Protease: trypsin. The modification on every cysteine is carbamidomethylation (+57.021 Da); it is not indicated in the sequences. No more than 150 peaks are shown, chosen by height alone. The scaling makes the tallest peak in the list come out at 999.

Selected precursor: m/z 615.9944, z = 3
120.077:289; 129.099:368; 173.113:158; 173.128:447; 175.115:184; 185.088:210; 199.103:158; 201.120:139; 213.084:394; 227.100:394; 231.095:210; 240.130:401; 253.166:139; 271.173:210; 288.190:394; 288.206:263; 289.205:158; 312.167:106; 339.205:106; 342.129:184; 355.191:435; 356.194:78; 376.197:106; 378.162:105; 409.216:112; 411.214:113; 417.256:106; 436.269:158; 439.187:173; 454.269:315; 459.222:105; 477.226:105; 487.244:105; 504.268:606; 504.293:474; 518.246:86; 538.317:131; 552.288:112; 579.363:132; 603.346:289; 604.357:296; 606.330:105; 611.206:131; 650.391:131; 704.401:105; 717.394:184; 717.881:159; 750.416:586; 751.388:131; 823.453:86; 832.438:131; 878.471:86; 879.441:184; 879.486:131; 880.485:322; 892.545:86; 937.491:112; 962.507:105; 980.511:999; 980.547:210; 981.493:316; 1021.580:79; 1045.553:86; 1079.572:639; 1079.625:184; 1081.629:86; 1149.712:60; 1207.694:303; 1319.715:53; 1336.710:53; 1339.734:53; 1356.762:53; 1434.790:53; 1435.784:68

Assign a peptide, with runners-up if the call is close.
SLPDPEKVTEFVSELR 99%

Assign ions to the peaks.
288.206 (y2); 504.268 (y4); 603.346 (y5); 750.416 (y6); 879.441 (y7); 980.511 (y8); 1079.572 (y9); 1336.710 (y11); 717.394 (y12^2); 201.120 (b2); 271.173 (y2-NH3); 487.244 (y4-NH3); 962.507 (y8-H2O); 173.128 (a2); 342.129 (DPE internal); 454.269 (PEKV internal)